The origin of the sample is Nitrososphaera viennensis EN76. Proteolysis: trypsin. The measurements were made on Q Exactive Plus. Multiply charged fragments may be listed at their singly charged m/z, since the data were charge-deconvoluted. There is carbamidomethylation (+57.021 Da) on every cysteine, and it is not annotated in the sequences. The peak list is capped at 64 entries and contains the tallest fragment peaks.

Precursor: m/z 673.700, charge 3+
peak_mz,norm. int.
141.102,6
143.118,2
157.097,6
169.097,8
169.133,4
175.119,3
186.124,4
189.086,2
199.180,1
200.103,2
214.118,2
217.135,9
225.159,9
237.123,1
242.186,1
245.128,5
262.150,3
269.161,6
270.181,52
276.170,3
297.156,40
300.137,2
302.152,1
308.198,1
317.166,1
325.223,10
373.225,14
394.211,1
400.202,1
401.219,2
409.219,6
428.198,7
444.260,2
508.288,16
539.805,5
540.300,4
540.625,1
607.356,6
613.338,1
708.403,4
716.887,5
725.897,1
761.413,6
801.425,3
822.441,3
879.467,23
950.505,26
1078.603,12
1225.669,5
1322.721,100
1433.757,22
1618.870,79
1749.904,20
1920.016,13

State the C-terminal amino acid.
R (arginine).

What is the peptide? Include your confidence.
VGIMPAQPFKAGNTVVFSR
Confidence: secure, 99%

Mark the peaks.
141.102 internal-PA-CO; 157.097 b2; 169.097 internal-PA; 175.119 y1; 200.103 internal-AQ; 217.135 internal-PF-CO; 242.186 a3; 245.128 internal-PF; 262.150 y2; 270.181 b3; 276.170 internal-FK; 297.156 internal-PAQ; 300.137 internal-MPA; 302.152 internal-GIM; 373.225 a4; 394.211 internal-PAQP; 401.219 b4; 409.219 y3; 428.198 internal-MPAQ; 444.260 internal-PFKA; 508.288 y4; 539.805 y10²⁺; 607.356 y5; 613.338 y11²⁺; 708.403 y6; 716.887 y13-H2O²⁺; 725.897 y13²⁺; 761.413 y14²⁺; 801.425 y15-NH3²⁺; 822.441 y7; 879.467 y8; 950.505 y9; 1078.603 y10; 1225.669 y11; 1322.721 y12; 1433.757 y13-NH3; 1618.870 y15; 1749.904 y16; 1920.016 y18

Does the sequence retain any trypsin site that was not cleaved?
Missed cleavages: 1; C-terminal to K10.